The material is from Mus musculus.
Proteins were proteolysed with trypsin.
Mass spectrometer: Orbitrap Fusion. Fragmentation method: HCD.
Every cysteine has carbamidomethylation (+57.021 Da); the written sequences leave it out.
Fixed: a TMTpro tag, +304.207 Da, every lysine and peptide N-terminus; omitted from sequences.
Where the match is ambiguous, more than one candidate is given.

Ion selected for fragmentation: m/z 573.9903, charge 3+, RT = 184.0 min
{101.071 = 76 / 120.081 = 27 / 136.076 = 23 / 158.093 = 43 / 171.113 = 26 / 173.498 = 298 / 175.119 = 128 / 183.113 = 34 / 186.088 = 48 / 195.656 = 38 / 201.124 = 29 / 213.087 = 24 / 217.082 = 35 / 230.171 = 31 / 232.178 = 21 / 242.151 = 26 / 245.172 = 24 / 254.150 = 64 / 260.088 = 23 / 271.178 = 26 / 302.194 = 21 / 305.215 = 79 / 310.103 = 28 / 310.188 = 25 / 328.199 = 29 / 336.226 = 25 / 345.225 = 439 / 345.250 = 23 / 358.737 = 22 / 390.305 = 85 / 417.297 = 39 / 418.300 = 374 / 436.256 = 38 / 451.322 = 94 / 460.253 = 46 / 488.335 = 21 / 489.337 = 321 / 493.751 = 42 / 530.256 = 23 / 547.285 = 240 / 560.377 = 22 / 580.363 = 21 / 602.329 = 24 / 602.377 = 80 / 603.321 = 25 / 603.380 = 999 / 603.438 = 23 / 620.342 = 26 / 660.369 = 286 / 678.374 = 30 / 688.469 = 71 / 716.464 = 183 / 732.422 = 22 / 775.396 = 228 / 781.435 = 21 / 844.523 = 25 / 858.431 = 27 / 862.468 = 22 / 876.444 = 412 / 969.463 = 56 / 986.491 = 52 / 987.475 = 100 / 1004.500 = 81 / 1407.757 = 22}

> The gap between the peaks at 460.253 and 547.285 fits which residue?
Gap 87.032: serine (S), residue mass 87.032.

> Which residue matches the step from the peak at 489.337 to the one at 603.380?
Gap: 114.043 | Match: asparagine (N) | Residue mass: 114.043

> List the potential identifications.
IANLQTDLSDGLR
Est. probability: 99%
Not ruled out: -

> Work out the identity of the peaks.
immonium Q = 101.071, y1-NH3 = 158.093, GL internal = 171.113, y1 = 175.119, LS-H2O internal = 183.113, AN internal = 186.088, LS internal = 201.124, TD internal = 217.082, LQ internal = 242.151, SDG internal = 260.088, y2-NH3 = 271.178, tag ion = 305.215, y3-NH3 = 328.199, y3 = 345.225, a1 = 390.305, b1 = 418.300, y4 = 460.253, b2 = 489.337, y9-H2O²⁺ = 493.751, y5-NH3 = 530.256, y5 = 547.285, b3 = 603.380, y6 = 660.369, a4 = 688.469, b4 = 716.464, y7 = 775.396, b5 = 844.523, y8-H2O = 858.431, y8 = 876.444, y9-H2O = 986.491, y9-NH3 = 987.475, y9 = 1004.500

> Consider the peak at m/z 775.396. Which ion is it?
mz=775.396; ion=y7; description=the last 7 residues (DLSDGLR), charge 1+

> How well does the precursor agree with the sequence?
Error in ppm: +0.2 (calculated m/z 573.9902).

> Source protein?
Filamin-A (Flna, Q8BTM8), residues 64 to 76.

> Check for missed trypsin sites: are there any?
There are none.